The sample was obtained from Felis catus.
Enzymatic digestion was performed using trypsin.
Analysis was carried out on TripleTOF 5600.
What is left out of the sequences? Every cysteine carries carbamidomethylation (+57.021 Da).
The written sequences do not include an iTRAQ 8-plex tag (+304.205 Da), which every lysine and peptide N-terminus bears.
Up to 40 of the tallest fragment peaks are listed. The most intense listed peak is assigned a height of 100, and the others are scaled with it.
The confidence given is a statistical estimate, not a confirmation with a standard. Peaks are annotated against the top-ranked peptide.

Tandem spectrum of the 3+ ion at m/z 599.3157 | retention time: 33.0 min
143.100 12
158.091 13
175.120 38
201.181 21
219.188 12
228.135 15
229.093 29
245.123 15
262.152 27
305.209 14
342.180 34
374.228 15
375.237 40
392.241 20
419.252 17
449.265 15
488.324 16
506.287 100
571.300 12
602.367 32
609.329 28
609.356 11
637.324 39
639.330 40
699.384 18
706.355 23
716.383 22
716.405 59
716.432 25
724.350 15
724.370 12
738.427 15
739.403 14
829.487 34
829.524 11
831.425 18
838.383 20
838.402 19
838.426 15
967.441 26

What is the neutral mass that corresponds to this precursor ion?
1794.925 Da, i.e. (m/z − 1.00728) × 3.

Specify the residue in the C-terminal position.
Arginine, i.e. R.

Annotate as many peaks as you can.
506.287: b3, 716.405: y6, 375.237: y3, 637.324: b4, 175.120: y1, 829.487: y7, 342.180: int. LNN, 602.367: y5, 229.093: int. NN, 609.329: a4, 262.152: y2, 967.441: b7, 706.355: b5-H2O, 392.241: b1, 838.402: b6, 699.384: y6-NH3, 488.324: y4, 228.135: int. LN, 245.123: y2-NH3, 449.265: b2, 158.091: y1-NH3, 724.370: b5, 571.300: y10-H2O++

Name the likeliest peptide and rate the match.
SGGMSNELNNIISR (confidence 0.99)

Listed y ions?
y1, y2, y3, y4, y5, y6 and y7.

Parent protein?
ATP-citrate synthase (ACLY, A0ABI8A244), residues 677 to 690; the same sequence is also encoded elsewhere (other genes: 1).

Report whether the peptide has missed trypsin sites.
No.

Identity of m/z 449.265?
m/z 449.265 = b2; the first 2 residues (SG), charge 1+.